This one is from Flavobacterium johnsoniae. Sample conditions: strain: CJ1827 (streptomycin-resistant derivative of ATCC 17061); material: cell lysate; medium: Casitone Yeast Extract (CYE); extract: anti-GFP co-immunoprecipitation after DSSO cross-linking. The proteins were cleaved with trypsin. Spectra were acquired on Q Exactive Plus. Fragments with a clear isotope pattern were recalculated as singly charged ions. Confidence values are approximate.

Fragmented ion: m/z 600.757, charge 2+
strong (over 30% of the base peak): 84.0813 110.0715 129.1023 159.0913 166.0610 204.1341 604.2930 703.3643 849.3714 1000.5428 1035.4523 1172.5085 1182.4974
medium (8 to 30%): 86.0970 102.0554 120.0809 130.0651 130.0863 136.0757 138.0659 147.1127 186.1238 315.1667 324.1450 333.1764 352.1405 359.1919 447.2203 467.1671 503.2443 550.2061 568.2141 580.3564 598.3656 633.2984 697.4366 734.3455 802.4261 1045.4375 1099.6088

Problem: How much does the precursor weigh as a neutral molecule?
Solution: The value is 1199.499 Da, the product of (m/z − 1.00728) and 2.

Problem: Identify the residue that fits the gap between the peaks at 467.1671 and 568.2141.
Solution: The distance between the peaks is 101.0470, which fits the residue mass of threonine (T), 101.0477.

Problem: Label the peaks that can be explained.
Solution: 147.1127: y1 +K | 204.1341: y2 +G | 333.1764: y3 +E | 447.2203: y4 +N | 633.2984: y5 +W | 734.3455: y6 +T | 849.3714: y7 +D | 1035.4523: y8 +W | 166.0610: b1 +[Formyl]-H | 352.1405: b2 +W | 467.1671: b3 +D | 568.2141: b4 +T | 129.1023: y1-H2O | 130.0863: y1-NH3 | 186.1238: y2-H2O | 315.1667: y3-H2O | 550.2061: b4-H2O | 138.0659: a1 | 324.1450: a2 | 84.0813: K-NH3 immonium | 102.0554: E immonium | 110.0715: H immonium | 159.0913: W immonium

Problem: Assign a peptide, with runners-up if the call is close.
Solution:
1. [Formyl]-HWDTWNEGK (prob. 90%)

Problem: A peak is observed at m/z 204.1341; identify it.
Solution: Ion y2 is the peak at m/z 204.1341: the last 2 residues (GK), charge 1+.

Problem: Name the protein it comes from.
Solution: Dipeptidyl aminopeptidase/acylaminoacyl peptidase (SAMN05444388_111135, A0A1M5THK4), residues 130 to 138; the same sequence is also encoded elsewhere (other genes: 1).

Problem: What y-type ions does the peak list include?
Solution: y1, y2, y3, y4, y5, y6, y7 and y8.

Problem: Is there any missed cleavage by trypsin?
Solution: No, none.